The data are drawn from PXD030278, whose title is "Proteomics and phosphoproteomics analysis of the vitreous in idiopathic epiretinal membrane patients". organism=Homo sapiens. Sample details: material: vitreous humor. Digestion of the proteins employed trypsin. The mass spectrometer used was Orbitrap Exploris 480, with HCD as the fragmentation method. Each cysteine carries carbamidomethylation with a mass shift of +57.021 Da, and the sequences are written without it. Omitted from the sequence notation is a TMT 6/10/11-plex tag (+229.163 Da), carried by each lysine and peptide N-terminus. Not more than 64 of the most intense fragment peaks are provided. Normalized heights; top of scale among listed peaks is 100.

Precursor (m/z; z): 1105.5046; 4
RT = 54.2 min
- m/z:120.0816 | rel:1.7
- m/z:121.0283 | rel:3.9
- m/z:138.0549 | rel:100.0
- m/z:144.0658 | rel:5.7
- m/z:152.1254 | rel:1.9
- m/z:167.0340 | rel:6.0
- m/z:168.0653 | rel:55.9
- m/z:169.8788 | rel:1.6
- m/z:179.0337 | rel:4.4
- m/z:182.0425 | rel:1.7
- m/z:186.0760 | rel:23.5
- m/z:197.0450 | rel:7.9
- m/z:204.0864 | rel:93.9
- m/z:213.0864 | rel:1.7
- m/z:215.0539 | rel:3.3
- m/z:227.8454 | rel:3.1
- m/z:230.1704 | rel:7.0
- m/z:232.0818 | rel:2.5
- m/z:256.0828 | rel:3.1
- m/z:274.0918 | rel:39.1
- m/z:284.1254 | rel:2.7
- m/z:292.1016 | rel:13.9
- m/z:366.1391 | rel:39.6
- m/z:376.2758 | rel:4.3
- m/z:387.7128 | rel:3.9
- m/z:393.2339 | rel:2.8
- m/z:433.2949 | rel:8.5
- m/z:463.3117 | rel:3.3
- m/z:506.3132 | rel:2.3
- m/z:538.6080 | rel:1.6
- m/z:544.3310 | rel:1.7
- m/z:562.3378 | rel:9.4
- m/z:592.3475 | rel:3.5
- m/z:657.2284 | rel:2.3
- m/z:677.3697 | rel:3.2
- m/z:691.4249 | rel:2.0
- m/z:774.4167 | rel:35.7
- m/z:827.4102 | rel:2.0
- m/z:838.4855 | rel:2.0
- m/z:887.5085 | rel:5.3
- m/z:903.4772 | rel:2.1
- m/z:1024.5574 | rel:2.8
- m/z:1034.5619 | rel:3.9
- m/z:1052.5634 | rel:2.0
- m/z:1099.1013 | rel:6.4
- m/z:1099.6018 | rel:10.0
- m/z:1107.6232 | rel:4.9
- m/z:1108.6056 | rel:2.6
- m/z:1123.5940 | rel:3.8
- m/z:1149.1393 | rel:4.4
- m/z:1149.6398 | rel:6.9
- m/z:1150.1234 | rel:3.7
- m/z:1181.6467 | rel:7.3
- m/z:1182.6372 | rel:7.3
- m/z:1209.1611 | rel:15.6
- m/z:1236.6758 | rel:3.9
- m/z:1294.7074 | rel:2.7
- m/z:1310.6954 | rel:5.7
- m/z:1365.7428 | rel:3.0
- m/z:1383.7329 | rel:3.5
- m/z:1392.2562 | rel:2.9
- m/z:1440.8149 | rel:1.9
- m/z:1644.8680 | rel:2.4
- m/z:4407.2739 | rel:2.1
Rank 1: YLGN[Glycan:HexNAc4Hex5NeuAc2]ATAIFFLPDEGK [fairly high]
Modified residues: an N-glycan of composition HexNAc4Hex5NeuAc2 on N4 | Calculated mass: 4417.9862 Da | Mass error: +0.7 ppm | Explained intensity: 81% | Cleavages seen: 12 of 15 | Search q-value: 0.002 | Observed mass: 4417.989 Da
Explained peaks:
| m/z | ion |
|---|---|
| 120.0816 | Imm-F |
| 138.0549 | HexNAc fragment oxonium |
| 144.0658 | HexNAc fragment oxonium |
| 168.0653 | HexNAc-2H2O oxonium |
| 186.0760 | HexNAc-H2O oxonium |
| 204.0864 | HexNAc oxonium |
| 213.0864 | internal-PD |
| 230.1704 | tag ion |
| 274.0918 | NeuAc-H2O oxonium |
| 292.1016 | NeuAc oxonium |
| 366.1391 | HexHexNAc oxonium |
| 376.2758 | y1 |
| 387.7128 | y5++ |
| 393.2339 | b1 |
| 433.2949 | y2 |
| 506.3132 | b2 |
| 544.3310 | y3-H2O |
| 562.3378 | y3 |
| 657.2284 | HexHexNAcNeuAc oxonium |
| 677.3697 | b4 |
| 774.4167 | y5 |
| 887.5085 | y6 |
| 903.4772 | b7-NH3 |
| 1034.5619 | y7 |
| 1107.6232 | Y0++ |
| 1181.6467 | y8 |
| 1209.1611 | Y1++ |
| 1294.7074 | y9 |
| 1310.6954 | b10-NH3 |
| 1365.7428 | y10 |
| 1440.8149 | b11 |